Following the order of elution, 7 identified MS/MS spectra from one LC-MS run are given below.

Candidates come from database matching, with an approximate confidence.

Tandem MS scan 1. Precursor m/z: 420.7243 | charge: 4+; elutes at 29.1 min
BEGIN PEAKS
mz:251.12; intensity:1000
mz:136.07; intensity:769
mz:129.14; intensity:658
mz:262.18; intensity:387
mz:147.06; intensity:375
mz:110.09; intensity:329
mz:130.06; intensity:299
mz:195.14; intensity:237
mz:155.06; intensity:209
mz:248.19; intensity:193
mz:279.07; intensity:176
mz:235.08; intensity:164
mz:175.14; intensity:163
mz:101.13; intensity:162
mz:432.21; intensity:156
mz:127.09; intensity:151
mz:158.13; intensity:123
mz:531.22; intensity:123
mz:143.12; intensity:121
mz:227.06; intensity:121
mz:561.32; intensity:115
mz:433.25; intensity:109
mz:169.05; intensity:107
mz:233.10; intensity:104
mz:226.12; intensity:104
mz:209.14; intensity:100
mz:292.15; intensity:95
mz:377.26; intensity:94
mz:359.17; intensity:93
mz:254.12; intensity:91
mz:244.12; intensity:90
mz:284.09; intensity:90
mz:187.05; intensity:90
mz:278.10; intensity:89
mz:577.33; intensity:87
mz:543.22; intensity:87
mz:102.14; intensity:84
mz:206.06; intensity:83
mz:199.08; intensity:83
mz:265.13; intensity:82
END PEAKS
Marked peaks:
- 147.06: y1 +K
- 248.19: y2 +T
- 377.26: y3 +E
- 531.22: y5 +GP
- 292.15: b2 +KY
- 129.14: y1-H2O
- 359.17: y3-H2O
- 101.13: a1
- 136.07: imm Y
Best candidate: KYNYKGQPAVGPETK [90%]
Precursor mass error: +0.1 ppm
Protein: Ferrienterobactin receptor (fepA, P05825)
Residues whose order the peaks leave open: K1-Y2, N3-V10, G11-P12

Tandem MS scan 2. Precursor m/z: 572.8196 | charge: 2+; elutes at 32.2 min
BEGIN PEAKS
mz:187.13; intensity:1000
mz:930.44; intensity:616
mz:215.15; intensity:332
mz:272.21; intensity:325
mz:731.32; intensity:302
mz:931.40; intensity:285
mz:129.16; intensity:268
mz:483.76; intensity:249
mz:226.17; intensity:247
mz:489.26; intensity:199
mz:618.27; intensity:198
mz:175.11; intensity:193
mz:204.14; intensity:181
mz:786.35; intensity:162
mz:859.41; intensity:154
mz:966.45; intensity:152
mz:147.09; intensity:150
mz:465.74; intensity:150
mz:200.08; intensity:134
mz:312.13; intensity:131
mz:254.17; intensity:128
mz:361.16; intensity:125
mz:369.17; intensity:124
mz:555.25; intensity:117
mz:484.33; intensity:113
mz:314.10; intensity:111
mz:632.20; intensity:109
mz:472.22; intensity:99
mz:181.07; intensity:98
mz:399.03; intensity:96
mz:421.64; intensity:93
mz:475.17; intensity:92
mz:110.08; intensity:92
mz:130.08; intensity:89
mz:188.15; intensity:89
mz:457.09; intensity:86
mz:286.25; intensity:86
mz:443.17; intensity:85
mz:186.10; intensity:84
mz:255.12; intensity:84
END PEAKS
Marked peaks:
- 175.11: y1 +R
- 361.16: y3 +GE
- 489.26: y4 +K
- 618.27: y5 +E
- 731.32: y6 +L
- 859.41: y7 +Q
- 930.44: y8 +A
- 465.74: y8^2
- 215.15: b2 +TI
- 286.25: b3 +A
- 472.22: y4-NH3
- 187.13: a2
- 931.40: y8 M+1
Best candidate: TIAQLEKGER [99%]
Precursor mass error: -0.1 ppm
Protein: Glyoxylate/hydroxypyruvate reductase A (ghrA, Q8X9K1)
Residues whose order the peaks leave open: T1-I2, G8-E9

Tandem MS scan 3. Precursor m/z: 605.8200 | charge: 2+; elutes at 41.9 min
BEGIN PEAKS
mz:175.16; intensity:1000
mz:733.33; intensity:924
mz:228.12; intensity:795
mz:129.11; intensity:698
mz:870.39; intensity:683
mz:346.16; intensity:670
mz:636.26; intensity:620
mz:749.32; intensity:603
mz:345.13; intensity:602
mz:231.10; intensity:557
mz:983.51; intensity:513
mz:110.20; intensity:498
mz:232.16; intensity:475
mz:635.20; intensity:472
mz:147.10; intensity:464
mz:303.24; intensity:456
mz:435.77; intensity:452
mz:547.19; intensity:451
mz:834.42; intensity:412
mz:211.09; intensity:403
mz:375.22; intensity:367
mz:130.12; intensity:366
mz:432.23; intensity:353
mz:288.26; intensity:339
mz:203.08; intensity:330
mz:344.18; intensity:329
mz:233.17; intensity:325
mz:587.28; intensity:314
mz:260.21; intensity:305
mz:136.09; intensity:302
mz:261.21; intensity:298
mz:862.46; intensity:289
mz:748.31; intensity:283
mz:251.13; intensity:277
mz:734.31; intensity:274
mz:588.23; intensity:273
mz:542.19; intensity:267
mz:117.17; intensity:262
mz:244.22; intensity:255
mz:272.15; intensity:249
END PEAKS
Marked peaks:
- 175.16: y1 +R
- 303.24: y2 +K
- 432.23: y3 +E
- 547.19: y4 +D
- 733.33: y5 +W
- 870.39: y6 +H
- 435.77: y6^2
- 983.51: y7 +L
- 228.12: b2 +VQ
- 211.09: b2-NH3
- 110.20: imm H
- 734.31: y5 M+1
Best candidate: VQLHWDEKR [99%]
Precursor mass error: -0.0 ppm
Protein: Leucine--tRNA ligase (leuS, Q8XBN8)
Residues whose order the peaks leave open: V1-Q2

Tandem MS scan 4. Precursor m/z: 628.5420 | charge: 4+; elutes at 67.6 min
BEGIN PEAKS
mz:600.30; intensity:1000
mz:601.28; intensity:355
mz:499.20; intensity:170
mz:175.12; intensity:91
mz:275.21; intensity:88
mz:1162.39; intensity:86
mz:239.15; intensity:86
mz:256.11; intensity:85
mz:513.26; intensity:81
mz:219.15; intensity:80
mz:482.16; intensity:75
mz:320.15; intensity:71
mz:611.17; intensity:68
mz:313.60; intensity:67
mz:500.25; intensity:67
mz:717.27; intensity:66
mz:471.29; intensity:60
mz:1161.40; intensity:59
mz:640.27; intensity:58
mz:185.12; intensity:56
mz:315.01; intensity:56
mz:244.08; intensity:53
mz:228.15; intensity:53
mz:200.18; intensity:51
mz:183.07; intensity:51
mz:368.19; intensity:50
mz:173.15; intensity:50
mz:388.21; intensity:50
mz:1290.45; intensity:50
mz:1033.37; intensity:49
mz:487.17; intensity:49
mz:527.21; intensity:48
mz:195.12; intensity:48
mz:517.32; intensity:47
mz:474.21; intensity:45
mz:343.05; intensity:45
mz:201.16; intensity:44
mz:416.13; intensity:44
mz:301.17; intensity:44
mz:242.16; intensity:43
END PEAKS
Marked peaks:
- 275.21: y2 +KK
- 388.21: y3 +L
- 219.15: b2 +AM(ox)
- 320.15: b3 +T
- 474.21: b5 +PG
- 1033.37: b10
- 499.20: y4-H2O
- 717.27: b7-H2O
Best candidate: AM(ox)TPGC(cam)TVQAC(cam)GLRDNMDELKK [90%]
Precursor mass error: +0.1 ppm
Protein: Putative peroxiredoxin bcp (bcp, P0AE54)
Residues whose order the peaks leave open: A1-M2, P4-G5, C6-A10, C11-E19

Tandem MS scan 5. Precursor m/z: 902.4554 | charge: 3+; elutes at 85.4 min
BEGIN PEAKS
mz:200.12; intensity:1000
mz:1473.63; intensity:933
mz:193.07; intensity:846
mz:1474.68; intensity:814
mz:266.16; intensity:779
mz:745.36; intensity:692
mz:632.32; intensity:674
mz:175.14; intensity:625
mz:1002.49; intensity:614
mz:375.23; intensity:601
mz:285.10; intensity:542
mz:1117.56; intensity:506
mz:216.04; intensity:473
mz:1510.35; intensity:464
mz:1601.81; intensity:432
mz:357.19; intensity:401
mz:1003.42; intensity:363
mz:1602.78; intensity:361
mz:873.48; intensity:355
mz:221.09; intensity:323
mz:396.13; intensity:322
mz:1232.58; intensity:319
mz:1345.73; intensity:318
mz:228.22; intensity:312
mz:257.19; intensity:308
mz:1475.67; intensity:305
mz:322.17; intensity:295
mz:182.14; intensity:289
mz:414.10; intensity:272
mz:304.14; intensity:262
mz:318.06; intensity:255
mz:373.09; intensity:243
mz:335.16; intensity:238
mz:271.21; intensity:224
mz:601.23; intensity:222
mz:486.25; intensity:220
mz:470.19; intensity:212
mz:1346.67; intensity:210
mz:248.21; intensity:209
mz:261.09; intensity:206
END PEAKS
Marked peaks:
- 175.14: y1 +R
- 375.23: y3 +SI
- 632.32: y5 +KE
- 745.36: y6 +L
- 373.09: y6^2
- 873.48: y7 +Q
- 1002.49: y8 +E
- 1117.56: y9 +D
- 1345.73: y11 +LD
- 1601.81: y14 +KGA
- 200.12: b3 +AAG
- 271.21: y2-NH3
- 357.19: y3-H2O
- 335.16: a4
- 182.14: b3-H2O or b4^2
- 1232.58: y10 or b11
- 1473.63: y13 or b14
- 1003.42: y8 M+1
- 1346.67: y11 M+1
- 1602.78: y14 M+1
Best candidate: AAGYTNIEFHKGALDDEQLKESIR [99%]
Precursor mass error: -0.5 ppm
Protein: D-3-phosphoglycerate dehydrogenase (serA, P0A9T2)
Residues whose order the peaks leave open: A1-G3, Y4-H10, K11-A13, L14-D15, K20-E21, S22-I23

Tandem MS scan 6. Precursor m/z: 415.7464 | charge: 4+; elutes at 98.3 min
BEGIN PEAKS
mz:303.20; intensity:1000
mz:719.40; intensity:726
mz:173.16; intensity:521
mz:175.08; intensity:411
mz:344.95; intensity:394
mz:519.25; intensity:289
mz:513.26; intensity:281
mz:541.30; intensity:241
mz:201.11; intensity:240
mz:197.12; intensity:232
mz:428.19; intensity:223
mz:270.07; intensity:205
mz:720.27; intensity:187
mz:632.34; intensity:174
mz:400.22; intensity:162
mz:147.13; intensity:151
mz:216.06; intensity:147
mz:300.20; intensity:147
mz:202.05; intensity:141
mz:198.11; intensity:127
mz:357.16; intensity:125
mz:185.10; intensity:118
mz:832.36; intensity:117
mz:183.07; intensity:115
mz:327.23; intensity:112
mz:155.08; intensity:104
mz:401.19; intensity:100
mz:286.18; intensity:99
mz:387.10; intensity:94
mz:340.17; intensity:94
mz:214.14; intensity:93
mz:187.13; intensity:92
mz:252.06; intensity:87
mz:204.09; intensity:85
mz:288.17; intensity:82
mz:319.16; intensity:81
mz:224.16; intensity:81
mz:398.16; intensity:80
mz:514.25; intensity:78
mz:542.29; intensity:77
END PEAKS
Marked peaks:
- 175.08: y1 +R
- 303.20: y2 +K
- 519.25: y4 +TD
- 632.34: y5 +I
- 719.40: y6 +S
- 832.36: y7 +L
- 357.16: b3 +KID
- 428.19: b4 +A
- 541.30: b5 +I
- 286.18: y2-NH3
- 224.16: b2-H2O
- 340.17: b3-NH3
- 214.14: a2
- 513.26: a5
- 400.22: y3-H2O or a4
- 542.29: b5 M+1
- 720.27: y6 M+1
Best candidate: KIDAIISSLSITDKR [99%]
Precursor mass error: -0.1 ppm
Protein: Lysine/arginine/ornithine-binding periplasmic protein (argT, P09551)
Residues whose order the peaks leave open: K1-D3, I6-S8, T12-D13

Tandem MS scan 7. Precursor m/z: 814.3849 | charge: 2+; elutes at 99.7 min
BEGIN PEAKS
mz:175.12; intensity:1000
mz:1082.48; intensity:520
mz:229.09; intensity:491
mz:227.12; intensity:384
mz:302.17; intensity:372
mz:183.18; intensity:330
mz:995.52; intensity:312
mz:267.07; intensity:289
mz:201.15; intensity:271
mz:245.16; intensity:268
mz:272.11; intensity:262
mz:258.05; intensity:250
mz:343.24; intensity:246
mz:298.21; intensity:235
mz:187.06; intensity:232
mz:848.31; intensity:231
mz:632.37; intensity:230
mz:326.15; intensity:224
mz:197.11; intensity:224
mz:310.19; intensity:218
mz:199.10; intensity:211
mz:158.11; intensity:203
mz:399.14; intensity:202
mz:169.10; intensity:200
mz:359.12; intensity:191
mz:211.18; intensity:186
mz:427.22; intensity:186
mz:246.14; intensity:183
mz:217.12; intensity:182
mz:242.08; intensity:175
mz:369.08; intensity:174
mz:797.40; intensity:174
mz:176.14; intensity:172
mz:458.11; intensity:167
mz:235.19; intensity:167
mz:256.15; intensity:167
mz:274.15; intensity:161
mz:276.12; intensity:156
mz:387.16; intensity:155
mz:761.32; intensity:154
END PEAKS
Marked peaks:
- 175.12: y1 +R
- 246.14: y2 +A
- 359.12: y3 +L
- 632.37: y6 +ATT
- 761.32: y7 +E
- 848.31: y8 +S
- 995.52: y9 +F
- 1082.48: y10 +S
- 229.09: b2 +LD
- 158.11: y1-NH3
- 211.18: b2-H2O
- 201.15: a2
- 387.16: a4
Best candidate: LDEGMSFSEATTLAR [99%]
Precursor mass error: -0.4 ppm
Protein: Bifunctional aspartokinase/homoserine dehydrogenase 1 (thrA, P00561)
Residues whose order the peaks leave open: L1-D2, E3-M5, A10-T12

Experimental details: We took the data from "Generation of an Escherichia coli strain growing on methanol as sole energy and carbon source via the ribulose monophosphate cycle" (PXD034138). Source species: Escherichia coli. The study compares the proteome of an ancestral methanol-dependent Escherichia coli strain (BW25113 ΔfrmA ΔtpiA expressing mdh, hps and phi) grown on methanol plus pyruvate with that of an evolved synthetic methylotroph grown on methanol alone. Five biological replicate cultures per strain were harvested at mid-exponential phase and analysed by label-free proteomics. Conditions of this sample: material: cells. The enzyme used for digestion was trypsin. The instrument used was Orbitrap Fusion Lumos. Low-resolution MS/MS; allow 0.5 m/z on fragment masses.